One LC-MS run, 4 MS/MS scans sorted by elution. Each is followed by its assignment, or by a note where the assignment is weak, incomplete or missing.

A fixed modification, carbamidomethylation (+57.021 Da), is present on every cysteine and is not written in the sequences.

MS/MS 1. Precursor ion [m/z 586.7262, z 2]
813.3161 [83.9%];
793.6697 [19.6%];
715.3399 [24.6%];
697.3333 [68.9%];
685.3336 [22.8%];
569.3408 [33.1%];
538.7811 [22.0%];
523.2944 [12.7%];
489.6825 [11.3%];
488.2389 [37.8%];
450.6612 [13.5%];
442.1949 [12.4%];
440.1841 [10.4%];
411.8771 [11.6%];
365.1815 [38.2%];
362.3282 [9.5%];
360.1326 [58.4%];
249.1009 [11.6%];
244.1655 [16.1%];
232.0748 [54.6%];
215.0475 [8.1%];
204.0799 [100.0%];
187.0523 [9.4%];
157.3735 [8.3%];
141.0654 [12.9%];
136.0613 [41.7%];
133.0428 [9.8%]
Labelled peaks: 244.1655 [y2 +PK], 813.3161 [y7], 232.0748 [b2 +CA], 360.1326 [b3 +Q], 715.3399 [y7-H3PO4], 133.0428 [a1], 204.0799 [a2]
Sequence: CAQPMSSS(+79.97)PK
Estimated confidence: 25%
Alternative assignments: CAQPMS(+79.97)SSPK, 10%; CAQPMSS(+79.97)SPK, 10%
Positional isomers that this scan does not fully resolve.

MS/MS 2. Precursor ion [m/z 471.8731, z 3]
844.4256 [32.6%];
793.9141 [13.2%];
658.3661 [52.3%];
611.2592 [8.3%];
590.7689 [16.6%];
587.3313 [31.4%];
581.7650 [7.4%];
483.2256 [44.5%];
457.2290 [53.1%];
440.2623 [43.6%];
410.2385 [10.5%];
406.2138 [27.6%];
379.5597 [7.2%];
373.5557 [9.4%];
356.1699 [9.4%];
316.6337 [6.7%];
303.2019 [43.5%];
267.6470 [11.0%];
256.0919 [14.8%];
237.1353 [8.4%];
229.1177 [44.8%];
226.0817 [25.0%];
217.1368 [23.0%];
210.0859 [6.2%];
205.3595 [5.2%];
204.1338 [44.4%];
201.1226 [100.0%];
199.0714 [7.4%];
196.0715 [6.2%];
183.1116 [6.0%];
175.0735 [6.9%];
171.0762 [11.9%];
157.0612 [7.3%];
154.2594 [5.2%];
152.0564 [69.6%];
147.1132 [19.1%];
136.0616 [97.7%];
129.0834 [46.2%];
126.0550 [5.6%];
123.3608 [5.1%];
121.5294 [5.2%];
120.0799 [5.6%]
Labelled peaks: 147.1132 [y1 +K], 204.1338 [y2 +G], 303.2019 [y3 +V], 440.2623 [y4 +H], 587.3313 [y5 +F], 658.3661 [y6 +A], 844.4256 [y8 +GE], 229.1177 [b2 +VE], 457.2290 [y9-H3PO4²⁺], 201.1226 [a2], 237.1353 [internal-HV], 356.1699 [internal-AFH], 120.0799 [F immonium]
Sequence: VESSS(+79.97)GEAFHVGK
Estimated confidence: 80%
Alternative assignments: VES(+79.97)SSGEAFHVGK, 10%; VESS(+79.97)SGEAFHVGK, 5%
Positional isomers that this scan does not fully resolve.

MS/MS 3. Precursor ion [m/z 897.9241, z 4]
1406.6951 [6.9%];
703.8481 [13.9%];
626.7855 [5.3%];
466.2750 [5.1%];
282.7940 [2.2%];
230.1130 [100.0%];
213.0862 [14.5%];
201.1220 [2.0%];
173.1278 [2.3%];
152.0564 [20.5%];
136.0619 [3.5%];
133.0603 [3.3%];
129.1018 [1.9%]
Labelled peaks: 133.0603 [y1 +N], 230.1130 [y2 +P], 201.1220 [b2 +VT], 1406.6951 [b13], 703.8481 [b13²⁺], 213.0862 [y2-NH3], 173.1278 [a2]
Sequence: VTPDHVQNTATLEITS(+79.97)PTTESPHSYTSTAVIPN
Estimated confidence: 20%
Alternative assignments: VTPDHVQNTATLEITSPTTES(+79.97)PHSYTSTAVIPN, 20%
Positional isomers that this scan does not fully resolve.

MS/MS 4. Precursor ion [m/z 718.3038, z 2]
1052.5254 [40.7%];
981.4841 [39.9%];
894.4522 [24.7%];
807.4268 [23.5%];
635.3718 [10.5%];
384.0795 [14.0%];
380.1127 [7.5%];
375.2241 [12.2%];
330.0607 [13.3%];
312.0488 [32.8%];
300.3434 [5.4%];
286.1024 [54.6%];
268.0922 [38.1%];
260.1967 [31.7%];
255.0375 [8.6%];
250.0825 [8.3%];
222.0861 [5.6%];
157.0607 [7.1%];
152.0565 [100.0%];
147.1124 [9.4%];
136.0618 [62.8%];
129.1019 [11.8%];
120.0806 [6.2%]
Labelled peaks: 147.1124 [y1 +K], 260.1967 [y2 +L], 375.2241 [y3 +D], 635.3718 [y5 +FL], 807.4268 [y7 +GD], 894.4522 [y8 +S], 981.4841 [y9 +S], 1052.5254 [y10 +A], 255.0375 [b2 +SS(+79.97)], 384.0795 [b3 +E], 129.1019 [y1-H2O], 157.0607 [b2-H3PO4], 286.1024 [b3-H3PO4], 120.0806 [F immonium]
Sequence: SS(+79.97)EASSGDFLDLK
Estimated confidence: 60%
Alternative assignments: S(+79.97)SEASSGDFLDLK, 35%
Positional isomers that this scan does not fully resolve.

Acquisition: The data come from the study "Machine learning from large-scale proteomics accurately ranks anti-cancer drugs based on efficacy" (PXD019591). Organism(s): Homo sapiens. The sample: material: cancer cell line. The digest was prepared with trypsin. Instrument: Q Exactive Plus.